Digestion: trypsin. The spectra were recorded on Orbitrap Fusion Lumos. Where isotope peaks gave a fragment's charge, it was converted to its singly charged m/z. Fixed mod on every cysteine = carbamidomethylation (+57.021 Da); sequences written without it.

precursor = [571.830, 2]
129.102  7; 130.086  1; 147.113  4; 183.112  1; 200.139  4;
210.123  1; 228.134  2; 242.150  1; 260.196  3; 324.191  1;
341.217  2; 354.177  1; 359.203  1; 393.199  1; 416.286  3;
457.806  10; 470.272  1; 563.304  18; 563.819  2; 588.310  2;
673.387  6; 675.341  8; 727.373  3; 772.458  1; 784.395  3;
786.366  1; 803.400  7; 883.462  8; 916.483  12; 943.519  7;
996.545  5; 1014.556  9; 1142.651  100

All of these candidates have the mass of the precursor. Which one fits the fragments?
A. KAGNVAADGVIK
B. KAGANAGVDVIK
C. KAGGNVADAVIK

A - KAGNVAADGVIK. Series b and y, matched ions: 13 for A, 8 for B and 8 for C.

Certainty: near certain
Peak labels: 147.113 (y(1)); 260.196 (y(2)); 416.286 (y(4)); 673.387 (y(7)); 772.458 (y(8)); 943.519 (y(10)); 1014.556 (y(11)); 200.139 (b(2)); 470.272 (b(5)); 727.373 (b(8)); 784.395 (b(9)); 883.462 (b(10)); 996.545 (b(11)); 129.102 (y(1)-H2O); 130.086 (y(1)-NH3); 183.112 (b(2)-NH3); 354.177 (b(4)-NH3); 1142.651 (p); 242.150 (internal VAA)